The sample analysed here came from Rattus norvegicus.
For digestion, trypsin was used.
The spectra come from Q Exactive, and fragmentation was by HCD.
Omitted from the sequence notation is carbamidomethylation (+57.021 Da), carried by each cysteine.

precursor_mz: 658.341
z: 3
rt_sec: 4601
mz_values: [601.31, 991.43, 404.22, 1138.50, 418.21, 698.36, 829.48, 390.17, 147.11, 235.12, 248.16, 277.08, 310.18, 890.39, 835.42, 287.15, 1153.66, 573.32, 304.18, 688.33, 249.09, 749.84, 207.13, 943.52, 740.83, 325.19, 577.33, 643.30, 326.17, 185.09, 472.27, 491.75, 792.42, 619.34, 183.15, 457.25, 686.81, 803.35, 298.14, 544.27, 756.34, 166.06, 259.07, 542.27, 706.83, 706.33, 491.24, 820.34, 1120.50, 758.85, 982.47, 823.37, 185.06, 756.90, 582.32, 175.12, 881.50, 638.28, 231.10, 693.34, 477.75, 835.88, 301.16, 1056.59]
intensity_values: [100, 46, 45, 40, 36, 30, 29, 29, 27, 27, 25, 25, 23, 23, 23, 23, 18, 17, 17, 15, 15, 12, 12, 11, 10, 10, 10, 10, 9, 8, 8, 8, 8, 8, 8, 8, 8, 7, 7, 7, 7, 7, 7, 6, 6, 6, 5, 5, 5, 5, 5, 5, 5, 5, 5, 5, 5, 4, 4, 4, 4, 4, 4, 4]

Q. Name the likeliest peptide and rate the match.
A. M[Oxidation]EIATEEPLNPIKQDTK (0.90)

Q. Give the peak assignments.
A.
147.11: y1
248.16: y2
249.09: a2
259.07: b2-H2O
277.08: b2
310.18: y5++
325.19: int PLN
326.17: b3-CH4SO
390.17: b3
472.27: y8++
491.24: y4
577.33: y10++
582.32: int PIKQD
619.34: y5
756.34: b7-CH4SO
756.90: y13++
792.42: y14++
820.34: b7
829.48: y7
943.52: y8
1153.66: y10
Probably mixed in: FRPAEPHFTSDGSSFYK [z=3] - b2 304.18, y3 457.25, y4 544.27, b5 601.31, y6 688.33, b6 698.36, y7 803.35, b7 835.42, y8 890.39, y9 991.43, y10 1138.50